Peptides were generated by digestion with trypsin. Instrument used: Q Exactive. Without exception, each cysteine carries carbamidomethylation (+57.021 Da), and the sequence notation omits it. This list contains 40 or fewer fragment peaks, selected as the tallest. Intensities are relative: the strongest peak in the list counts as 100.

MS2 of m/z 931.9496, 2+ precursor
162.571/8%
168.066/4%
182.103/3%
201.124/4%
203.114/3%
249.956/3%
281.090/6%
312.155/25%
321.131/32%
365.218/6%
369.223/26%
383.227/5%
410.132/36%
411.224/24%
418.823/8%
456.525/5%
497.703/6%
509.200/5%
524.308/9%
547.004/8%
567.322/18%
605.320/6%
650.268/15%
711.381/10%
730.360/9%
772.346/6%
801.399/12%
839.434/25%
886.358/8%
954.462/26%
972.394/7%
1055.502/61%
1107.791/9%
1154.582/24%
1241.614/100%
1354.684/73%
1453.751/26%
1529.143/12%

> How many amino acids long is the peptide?
17 amino acid residues.

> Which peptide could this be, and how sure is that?
S[+79.9663]LEVLSVTDQGSPTPPR
Match probability: 0.99

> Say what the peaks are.
int(LS) at 201.124; b2 at 281.090; b3-H3PO4 at 312.155; y3 at 369.223; b3 at 410.132; b4-H3PO4 at 411.224; b4 at 509.200; b5-H3PO4 at 524.308; y5 at 567.322; y7 at 711.381; y8 at 839.434; y9 at 954.462; y10 at 1055.502; y11 at 1154.582; y12 at 1241.614; y13 at 1354.684; y14 at 1453.751

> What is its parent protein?
Serine/threonine-protein kinase BRSK1 isoform X1 (brsk1b, A0A6P6JR59, Carassius auratus), residues 381 to 397.

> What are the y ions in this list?
y3, y5, y7, y8, y9, y10, y11, y12, y13 and y14.

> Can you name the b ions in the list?
b2, b3 and b4.

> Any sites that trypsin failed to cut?
Count: 0.